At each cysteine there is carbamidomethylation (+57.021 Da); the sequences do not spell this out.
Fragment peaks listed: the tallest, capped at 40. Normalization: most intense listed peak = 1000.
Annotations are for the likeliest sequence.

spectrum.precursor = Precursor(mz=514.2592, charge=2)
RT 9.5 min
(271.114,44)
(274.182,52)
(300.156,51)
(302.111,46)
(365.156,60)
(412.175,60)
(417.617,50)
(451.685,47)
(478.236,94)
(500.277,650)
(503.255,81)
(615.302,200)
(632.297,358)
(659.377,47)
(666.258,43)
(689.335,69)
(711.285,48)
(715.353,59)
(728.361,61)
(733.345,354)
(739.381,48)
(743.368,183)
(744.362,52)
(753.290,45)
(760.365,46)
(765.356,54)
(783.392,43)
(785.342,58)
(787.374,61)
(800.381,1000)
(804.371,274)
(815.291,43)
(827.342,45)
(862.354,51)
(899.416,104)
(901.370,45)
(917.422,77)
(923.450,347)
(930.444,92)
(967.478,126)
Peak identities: 274.182 = y_2; 500.277 = y_4; 615.302 = y_5; 800.381 = y_7
Rank 1: NLGQDPEVR
Chance of being right: 99%
Next best: nothing close
Modifications: none
Elemental formula: C42H70N14O16
Theoretical neutral mass: 1026.5094 Da
Intensity explained: 36%
Bonds covered: 4 of 8
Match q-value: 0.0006
Residues the ladder does not order: N1-L2, G3-Q4, P6-E7, V8-R9

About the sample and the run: Enzymatic digestion was performed using trypsin. The experiment used timsTOF Pro as its mass spectrometer.